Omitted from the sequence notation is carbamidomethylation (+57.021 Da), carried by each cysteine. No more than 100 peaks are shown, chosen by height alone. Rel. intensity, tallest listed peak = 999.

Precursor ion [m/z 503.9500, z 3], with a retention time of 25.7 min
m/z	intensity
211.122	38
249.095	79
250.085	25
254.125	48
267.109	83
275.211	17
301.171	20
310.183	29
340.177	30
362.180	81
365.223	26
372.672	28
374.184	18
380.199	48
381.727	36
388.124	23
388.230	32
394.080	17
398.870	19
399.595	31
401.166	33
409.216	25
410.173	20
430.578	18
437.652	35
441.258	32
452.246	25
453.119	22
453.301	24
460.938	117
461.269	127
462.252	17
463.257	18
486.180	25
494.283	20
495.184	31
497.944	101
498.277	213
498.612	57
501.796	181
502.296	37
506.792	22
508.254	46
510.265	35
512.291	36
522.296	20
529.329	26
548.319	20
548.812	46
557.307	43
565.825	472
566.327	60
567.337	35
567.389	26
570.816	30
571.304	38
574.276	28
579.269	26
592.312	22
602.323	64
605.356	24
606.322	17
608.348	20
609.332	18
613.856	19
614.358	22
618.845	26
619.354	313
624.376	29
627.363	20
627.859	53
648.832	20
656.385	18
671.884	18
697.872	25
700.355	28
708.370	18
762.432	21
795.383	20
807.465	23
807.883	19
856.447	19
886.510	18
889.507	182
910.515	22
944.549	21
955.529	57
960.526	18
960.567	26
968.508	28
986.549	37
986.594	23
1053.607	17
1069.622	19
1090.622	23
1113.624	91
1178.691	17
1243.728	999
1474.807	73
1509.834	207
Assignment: EHLQLNRPIYAR, 0.99
Modified residues: none
Monoisotopic mass: 1508.8212 Da
Mass error: +4.6 ppm
Cleavages seen: 8 of 11
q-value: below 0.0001
Organism: Caulobacter vibrioides
Observed mass: 1508.828 Da
Order not fixed by the main ion series: E1-H2, Y10-R12
Annotation:
mz,ion
1243.73,y10+
565.83,y9++
619.35,y5+
498.28,parent-NH3+++
1509.83,parent+
889.51,y7+
501.80,y8++
497.94,parent-H2O+++
1113.62,y9-NH3+
267.11,b2+
362.18,b3-H2O+
249.10,b2-H2O+
602.32,y5-NH3+
566.33,y9++ isotope
498.61,parent-NH3+++ isotope
380.20,b3+
508.25,b4+
557.31,y9-NH3++
502.30,y8++ isotope
512.29,internal QLNR
388.23,y6++
310.18,y5++
409.22,y3+
614.36,y10-NH3++ isotope
522.30,y4+
613.86,y10-NH3++

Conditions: This sample is of Caulobacter vibrioides NA1000 origin. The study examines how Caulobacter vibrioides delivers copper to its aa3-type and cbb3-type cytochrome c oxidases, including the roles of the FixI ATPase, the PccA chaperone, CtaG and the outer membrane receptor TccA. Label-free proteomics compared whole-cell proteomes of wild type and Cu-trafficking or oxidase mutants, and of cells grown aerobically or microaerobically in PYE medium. Conditions of this sample: strain: NA1000; material: whole cells. The peptides come from proteins digested with trypsin. The experiment used timsTOF Pro as its mass spectrometer.